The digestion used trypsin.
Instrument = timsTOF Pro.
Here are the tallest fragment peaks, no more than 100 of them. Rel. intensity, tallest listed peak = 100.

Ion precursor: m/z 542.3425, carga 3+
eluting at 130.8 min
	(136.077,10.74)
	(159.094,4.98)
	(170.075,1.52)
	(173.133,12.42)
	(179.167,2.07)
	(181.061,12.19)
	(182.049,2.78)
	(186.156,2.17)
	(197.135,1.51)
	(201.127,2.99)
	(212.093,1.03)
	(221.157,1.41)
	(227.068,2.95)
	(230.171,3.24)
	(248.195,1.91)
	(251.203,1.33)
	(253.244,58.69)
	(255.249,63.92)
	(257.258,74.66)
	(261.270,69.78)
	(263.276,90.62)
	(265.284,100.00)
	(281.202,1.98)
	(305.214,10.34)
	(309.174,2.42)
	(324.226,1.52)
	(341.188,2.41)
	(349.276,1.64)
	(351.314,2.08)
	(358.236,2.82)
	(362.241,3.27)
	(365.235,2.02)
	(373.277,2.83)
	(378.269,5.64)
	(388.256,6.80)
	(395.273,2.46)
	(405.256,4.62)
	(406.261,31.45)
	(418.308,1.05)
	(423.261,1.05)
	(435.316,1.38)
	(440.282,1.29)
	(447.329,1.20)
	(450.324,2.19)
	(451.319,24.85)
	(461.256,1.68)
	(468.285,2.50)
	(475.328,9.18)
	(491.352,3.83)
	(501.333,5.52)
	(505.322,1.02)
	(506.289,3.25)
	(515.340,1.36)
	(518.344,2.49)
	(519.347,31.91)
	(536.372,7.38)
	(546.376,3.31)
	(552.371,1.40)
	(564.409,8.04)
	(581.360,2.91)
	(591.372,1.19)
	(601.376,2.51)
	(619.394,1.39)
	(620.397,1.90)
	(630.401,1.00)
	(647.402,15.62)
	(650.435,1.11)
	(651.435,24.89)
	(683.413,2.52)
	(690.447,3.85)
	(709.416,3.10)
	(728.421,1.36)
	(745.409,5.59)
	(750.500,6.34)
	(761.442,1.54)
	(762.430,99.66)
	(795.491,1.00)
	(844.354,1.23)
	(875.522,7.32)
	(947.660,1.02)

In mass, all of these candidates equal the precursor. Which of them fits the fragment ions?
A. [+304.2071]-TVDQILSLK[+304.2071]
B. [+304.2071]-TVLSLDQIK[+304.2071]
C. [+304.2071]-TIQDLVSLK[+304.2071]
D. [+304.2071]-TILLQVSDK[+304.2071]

Answer: C
Ion types: b and y; matched: 5 for A, 4 for B, 9 for C and 3 for D.

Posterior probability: 0.99
Labelled peaks:
305.214 → whole tag
378.269 → a1
406.261 → b1
451.319 → y1
491.352 → a2
501.333 → b2-H2O
519.347 → b2
564.409 → y2
601.376 → y8-H2O++
647.402 → b3
651.435 → y3
745.409 → b4-NH3
750.500 → y4
762.430 → b4
875.522 → b5